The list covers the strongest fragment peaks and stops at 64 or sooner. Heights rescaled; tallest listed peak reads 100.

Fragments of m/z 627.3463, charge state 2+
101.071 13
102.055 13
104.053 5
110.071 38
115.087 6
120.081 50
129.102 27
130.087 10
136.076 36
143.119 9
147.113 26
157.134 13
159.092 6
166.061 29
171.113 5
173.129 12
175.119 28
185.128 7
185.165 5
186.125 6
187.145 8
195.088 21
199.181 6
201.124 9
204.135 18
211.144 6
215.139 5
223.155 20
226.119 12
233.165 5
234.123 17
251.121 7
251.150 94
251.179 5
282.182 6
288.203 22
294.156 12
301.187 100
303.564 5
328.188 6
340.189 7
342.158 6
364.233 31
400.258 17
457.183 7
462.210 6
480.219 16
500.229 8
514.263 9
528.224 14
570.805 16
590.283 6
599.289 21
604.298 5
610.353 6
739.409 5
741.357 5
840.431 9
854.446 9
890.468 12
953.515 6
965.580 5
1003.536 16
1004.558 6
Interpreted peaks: imm H (110.07), imm F (120.08), y1-18 (129.10), y1-17 (130.09), y1 (147.11), y2-18 (186.13), y2 (204.14), a2 (223.16), b2 (251.15), y3 (301.19), internal-IDV (328.19), b3 (364.23), y4 (400.26), y10^2 (570.81), y6-18 (610.35), b6 (739.41), b7 (854.45), y8 (890.47), b8 (953.52), y9 (1003.54)
Suggested sequence: LHLFDIDVPGK [confident]
Mods: none
Elemental formula: C59H92N14O16
Error: -2.8 ppm
Bonds covered: 8 of 10
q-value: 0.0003
Protein match: Omega-amidase NIT2 (NIT2, Q2T9R6)
Taxon: Bos taurus
Order taken from the database: F4-I6

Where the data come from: Sample species: Bos taurus. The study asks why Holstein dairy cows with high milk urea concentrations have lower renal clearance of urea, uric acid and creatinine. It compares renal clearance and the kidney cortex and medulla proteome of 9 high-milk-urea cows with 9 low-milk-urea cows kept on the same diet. The proteins had been digested by trypsin. Which instrument? Q Exactive HF.